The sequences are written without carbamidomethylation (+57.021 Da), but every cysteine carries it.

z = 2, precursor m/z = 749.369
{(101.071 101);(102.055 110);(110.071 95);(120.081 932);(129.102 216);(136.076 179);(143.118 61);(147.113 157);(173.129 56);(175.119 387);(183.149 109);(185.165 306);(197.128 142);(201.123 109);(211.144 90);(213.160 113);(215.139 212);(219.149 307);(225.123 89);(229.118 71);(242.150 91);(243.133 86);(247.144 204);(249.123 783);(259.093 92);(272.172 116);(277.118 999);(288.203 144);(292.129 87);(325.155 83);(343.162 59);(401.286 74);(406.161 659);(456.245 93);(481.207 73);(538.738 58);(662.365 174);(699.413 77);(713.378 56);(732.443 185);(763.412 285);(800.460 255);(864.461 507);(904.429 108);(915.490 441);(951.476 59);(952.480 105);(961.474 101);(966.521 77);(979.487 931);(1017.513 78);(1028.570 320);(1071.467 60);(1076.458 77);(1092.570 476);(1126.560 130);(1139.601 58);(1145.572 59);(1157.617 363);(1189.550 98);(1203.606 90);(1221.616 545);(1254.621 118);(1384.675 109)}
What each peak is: imm(E) (102.055) | imm(F) (120.081) | y1 (175.119) | LD-CO internal (201.123) | EL-CO internal (215.139) | EL-H2O internal (225.123) | LD internal (229.118) | EL internal (243.133) | a2 (249.123) | EE internal (259.093) | b2 (277.118) | y2 (288.203) | y3 (401.286) | b3 (406.161) | y5 (662.365) | y6-CH4SO (699.413) | y6 (763.412) | y7-CH4SO (800.460) | y7 (864.461) | y8-CH4SO (915.490) | y8-H2O (961.474) | y8 (979.487) | y9-CH4SO (1028.570) | y9 (1092.570) | y10-CH4SO (1157.617) | y10-H2O (1203.606) | y10 (1221.616)
Candidate peptides:
  FEELDTTNM(ox)LLR (99%)
Mods: oxidation on M9; Theoretical neutral mass: 1496.7181 Da; Intensity explained: 69%; Backbone bonds with an ion: 9 of 11; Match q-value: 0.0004; Observed mass: 1496.723 Da; Stretches of unproven order: F1-E2, N8-M9

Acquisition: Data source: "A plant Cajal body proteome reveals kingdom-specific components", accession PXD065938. In terms of species, the sample is from Nicotiana benthamiana. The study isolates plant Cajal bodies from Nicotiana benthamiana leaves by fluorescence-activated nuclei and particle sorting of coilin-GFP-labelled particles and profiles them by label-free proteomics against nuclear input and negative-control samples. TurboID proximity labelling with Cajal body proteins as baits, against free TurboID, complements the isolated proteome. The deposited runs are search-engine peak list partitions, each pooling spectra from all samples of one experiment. Sample conditions: material: leaf nuclear fractions and isolated Cajal bodies; extract: fluorescence-activated sorted nuclei and particles, crosslink reversed; method: label-free, Orbitrap Exploris 480, top20 HCD; pooled peak list. Protease for the digest: trypsin. Where isotope peaks gave a fragment's charge, it was converted to its singly charged m/z.